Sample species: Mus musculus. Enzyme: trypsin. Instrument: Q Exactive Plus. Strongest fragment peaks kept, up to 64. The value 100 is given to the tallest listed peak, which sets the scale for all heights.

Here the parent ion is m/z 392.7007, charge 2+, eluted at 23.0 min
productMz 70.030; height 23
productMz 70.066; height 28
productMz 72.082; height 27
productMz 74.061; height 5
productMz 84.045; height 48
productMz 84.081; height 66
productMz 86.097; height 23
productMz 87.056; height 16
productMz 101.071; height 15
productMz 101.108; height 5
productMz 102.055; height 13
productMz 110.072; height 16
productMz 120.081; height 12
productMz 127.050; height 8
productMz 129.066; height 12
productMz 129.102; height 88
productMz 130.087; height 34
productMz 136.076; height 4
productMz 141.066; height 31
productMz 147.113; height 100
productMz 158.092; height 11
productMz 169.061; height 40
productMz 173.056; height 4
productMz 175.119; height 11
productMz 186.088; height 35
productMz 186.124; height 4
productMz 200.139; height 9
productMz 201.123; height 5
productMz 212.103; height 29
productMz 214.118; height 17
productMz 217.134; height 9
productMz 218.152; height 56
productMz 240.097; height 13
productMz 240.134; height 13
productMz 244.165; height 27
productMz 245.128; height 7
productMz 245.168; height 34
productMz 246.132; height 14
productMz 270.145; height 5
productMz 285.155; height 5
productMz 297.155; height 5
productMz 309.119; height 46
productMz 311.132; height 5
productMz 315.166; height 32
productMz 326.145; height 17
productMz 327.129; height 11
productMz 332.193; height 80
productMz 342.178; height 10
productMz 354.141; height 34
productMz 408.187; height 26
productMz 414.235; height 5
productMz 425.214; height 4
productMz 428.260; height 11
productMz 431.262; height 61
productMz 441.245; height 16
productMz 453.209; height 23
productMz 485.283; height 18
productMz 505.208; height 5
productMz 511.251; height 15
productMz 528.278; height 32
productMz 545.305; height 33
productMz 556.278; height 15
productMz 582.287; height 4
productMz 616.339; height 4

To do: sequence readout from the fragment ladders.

Precursor m/z = 392.7007, charge = 2+, neutral mass = 783.387 Da.

Stepping through the y ions from the C-terminus, beginning from water plus a proton (19.018):
y1 147.113: +128.095 = K
y2 218.152: +71.039 = A
y3 332.193: +114.041 = N
y4 431.262: +99.069 = V
y5 545.305: +114.043 = N
y6 616.339: +71.034 = A
Last y ion to MH+: 168.06 = an unresolved gap

b series read N-terminus first; origin at a proton (1.007):
b ion 169.061: +168.054 = an unresolved gap
b ion 240.097: +71.036 = A
b ion 354.141: +114.044 = N
b ion 453.209: +99.068 = V
From the last b ion up to MH+ less water: 313.17 = an unresolved gap

The steps fix (168.054 Da)ANVNAK, where a mass stands for residues that they leave open.

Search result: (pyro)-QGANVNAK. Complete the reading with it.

Gap 168.054 -> (pyro)-QG (168.053)
The peptide's calculated mass is 783.388 Da.

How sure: almost certain, 99%
Ions assigned: 72.082 (imm. V) | 84.045 (a1+) | 84.081 (imm. K-NH3) | 87.056 (imm. N) | 101.071 (imm. Q) | 101.108 (imm. K) | 129.066 (internal GA) | 129.102 (y1-H2O+) | 130.087 (y1-NH3+) | 141.066 (a2+) | 147.113 (y1+) | 158.092 (internal AN-CO) | 169.061 (b2+) | 186.088 (internal AN) | 186.124 (internal NV-CO) | 200.139 (y2-H2O+) | 201.123 (y2-NH3+) | 212.103 (a3+) | 214.118 (internal NV) | 218.152 (y2+) | 240.097 (b3+) | 285.155 (internal ANV) | 315.166 (y3-NH3+) | 326.145 (a4+) | 332.193 (y3+) | 342.178 (internal GANV) | 354.141 (b4+) | 414.235 (y4-NH3+) | 425.214 (a5+) | 431.262 (y4+) | 453.209 (b5+) | 528.278 (y5-NH3+) | 545.305 (y5+) | 616.339 (y6+)